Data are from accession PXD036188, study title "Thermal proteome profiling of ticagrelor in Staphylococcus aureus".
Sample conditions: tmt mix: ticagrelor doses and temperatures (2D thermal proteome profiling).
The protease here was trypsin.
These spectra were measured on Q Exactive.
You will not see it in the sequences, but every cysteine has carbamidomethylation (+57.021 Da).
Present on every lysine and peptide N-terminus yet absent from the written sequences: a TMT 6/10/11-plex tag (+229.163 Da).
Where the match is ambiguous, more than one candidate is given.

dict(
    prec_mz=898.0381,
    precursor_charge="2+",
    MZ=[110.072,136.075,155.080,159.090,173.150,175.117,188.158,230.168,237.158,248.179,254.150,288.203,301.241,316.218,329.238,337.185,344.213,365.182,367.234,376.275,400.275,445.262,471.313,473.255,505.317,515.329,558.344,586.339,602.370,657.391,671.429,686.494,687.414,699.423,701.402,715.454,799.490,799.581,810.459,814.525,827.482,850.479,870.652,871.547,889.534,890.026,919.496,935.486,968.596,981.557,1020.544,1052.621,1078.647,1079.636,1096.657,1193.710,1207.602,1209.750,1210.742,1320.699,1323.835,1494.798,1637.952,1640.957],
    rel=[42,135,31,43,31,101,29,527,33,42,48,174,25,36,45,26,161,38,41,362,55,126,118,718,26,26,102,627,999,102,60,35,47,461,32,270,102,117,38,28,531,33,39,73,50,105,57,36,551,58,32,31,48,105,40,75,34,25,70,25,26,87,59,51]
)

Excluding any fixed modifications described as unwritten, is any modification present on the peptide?
No, nothing to report.

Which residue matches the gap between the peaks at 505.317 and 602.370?
Delta = 97.053; match: proline (P) (residue mass 97.053).

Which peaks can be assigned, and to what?
155.080	internal PG
230.168	intact tag
254.150	internal PGV
316.218	a1+
344.213	b1+
367.234	internal PGVL
376.275	y1+
445.262	a2+
473.255	b2+
505.317	y2+
558.344	a3+
586.339	b3+
602.370	y3+
671.429	a4+
699.423	b4+
715.454	y4+
799.490	a5+
810.459	b5-NH3+
814.525	y5+
827.482	b5+
871.547	y6+
889.534	prec-NH3++
968.596	y7+
981.557	b7+
1078.647	y8-H2O+
1079.636	y8-NH3+
1096.657	y8+
1193.710	b9+
1209.750	y9+

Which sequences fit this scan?
NEIIQPGVLPEK, near certain

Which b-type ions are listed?
b1, b2, b3, b4, b5, b7 and b9.

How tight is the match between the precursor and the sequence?
The theoretical m/z is 898.0401, which gives an error of -2.2 ppm.